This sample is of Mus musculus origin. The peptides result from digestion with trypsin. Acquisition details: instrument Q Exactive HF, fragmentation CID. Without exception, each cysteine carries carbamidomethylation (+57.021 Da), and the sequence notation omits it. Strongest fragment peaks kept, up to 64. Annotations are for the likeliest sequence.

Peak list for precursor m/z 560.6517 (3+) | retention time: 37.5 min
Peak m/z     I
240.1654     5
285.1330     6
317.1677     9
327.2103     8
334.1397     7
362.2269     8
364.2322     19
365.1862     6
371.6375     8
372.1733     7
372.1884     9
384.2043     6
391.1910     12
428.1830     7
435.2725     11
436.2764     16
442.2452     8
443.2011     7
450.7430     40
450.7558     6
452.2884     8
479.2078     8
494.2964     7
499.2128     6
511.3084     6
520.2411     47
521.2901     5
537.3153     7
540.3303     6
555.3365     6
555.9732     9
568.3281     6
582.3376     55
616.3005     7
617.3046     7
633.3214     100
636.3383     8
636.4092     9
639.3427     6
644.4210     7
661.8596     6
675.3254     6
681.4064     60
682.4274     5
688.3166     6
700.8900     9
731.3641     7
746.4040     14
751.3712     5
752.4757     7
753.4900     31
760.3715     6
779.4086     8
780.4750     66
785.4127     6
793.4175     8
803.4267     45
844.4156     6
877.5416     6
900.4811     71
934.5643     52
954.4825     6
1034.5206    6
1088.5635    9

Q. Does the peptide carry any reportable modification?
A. No modification to report.

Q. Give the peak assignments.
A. 391.1910 y3 +ESR, 520.2411 y4 +E, 633.3214 y5 +L, 317.1677 y5(2+), 746.4040 y6 +L, 803.4267 y7 +G, 900.4811 y8 +P, 450.7430 y8(2+), 435.2725 b4, 582.3376 b5 +F, 681.4064 b6 +V, 780.4750 b7 +V, 877.5416 b8 +P, 934.5643 b9 +G, 616.3005 y5-NH3, 365.1862 y6-NH3(2+), 785.4127 y7-H2O, 700.8900 b13-H2O(2+), 285.1330 int HF, 364.2322 int ILH, 384.2043 int HFV

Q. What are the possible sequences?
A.
#1 AILHFVVPGLLEESR | 0.99

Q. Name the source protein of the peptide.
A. Leucine-rich repeat serine/threonine-protein kinase 2 (Lrrk2, Q5S006), residues 509 to 523.

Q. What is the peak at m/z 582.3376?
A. Identity of m/z 582.3376: b5 - the first 5 residues (AILHF), charge 1+.